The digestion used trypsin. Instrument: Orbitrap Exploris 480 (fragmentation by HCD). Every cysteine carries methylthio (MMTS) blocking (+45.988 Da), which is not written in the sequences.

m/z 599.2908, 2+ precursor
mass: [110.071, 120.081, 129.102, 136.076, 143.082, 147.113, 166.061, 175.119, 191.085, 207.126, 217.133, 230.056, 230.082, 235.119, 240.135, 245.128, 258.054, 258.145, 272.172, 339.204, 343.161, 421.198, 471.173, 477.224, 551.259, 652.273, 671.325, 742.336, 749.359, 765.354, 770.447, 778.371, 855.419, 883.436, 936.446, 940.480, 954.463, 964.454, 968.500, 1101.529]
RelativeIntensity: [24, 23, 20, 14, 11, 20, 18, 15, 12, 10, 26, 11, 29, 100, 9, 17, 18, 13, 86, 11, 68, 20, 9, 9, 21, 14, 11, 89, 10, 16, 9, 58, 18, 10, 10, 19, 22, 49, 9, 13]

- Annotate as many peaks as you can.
  175.119 -> y1 +R, 272.172 -> y2 +P, 742.336 -> y6, 855.419 -> y7 +L, 968.500 -> y8 +L, 343.161 -> b3 +NDL, 471.173 -> int(PEED)

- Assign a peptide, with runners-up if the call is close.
  NDLLPEEDPR - high, 99%

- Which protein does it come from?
  Metalloendopeptidase OMA1, mitochondrial (Oma1, D3ZS74), residues 229 to 238.

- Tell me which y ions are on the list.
  y1, y2, y6, y7 and y8.